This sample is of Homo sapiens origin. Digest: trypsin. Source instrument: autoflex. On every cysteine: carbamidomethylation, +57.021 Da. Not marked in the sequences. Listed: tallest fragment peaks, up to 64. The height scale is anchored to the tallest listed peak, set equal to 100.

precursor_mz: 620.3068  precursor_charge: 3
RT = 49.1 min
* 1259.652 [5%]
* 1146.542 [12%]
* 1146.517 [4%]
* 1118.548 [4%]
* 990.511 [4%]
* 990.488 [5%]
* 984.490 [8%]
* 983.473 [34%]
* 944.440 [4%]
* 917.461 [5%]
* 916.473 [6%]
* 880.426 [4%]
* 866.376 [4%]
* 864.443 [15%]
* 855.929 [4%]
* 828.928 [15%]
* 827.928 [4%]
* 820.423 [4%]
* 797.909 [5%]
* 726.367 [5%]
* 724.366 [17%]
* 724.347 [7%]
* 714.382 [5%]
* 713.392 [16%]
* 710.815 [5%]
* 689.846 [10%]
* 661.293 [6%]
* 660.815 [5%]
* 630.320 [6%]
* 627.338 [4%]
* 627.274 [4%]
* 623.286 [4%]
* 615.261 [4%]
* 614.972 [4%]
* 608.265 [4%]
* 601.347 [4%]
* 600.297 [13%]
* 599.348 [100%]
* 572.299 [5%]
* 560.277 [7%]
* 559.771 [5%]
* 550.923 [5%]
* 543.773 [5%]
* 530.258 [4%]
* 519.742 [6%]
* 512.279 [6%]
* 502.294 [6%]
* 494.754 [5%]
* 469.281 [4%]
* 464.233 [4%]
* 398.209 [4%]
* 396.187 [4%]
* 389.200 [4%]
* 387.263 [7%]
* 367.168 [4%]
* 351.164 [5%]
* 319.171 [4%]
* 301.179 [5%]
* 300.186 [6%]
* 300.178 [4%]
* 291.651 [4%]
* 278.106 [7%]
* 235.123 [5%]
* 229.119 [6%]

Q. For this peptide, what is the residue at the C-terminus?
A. Arginine, written R.

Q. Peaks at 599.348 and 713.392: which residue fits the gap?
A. The gap amounts to 114.044; the matching residue is asparagine (N) at residue mass 114.043.

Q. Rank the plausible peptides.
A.
* MAFIHPATGGYNPDLVR (prob. 99%)

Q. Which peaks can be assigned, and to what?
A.
229.12 → internal-DL
291.65 → b5-H2O++
300.18 → y5++
502.29 → y4
572.30 → a5
599.35 → y5
600.30 → b5
630.32 → y12++
689.85 → y13-H2O++
713.39 → y6
820.42 → y15-NH3++
828.93 → y15++
855.93 → y16-NH3++
864.44 → y16++
983.47 → b10
990.51 → y9
1118.55 → a11
1146.54 → b11
1259.65 → y12

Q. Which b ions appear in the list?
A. b5, b10 and b11.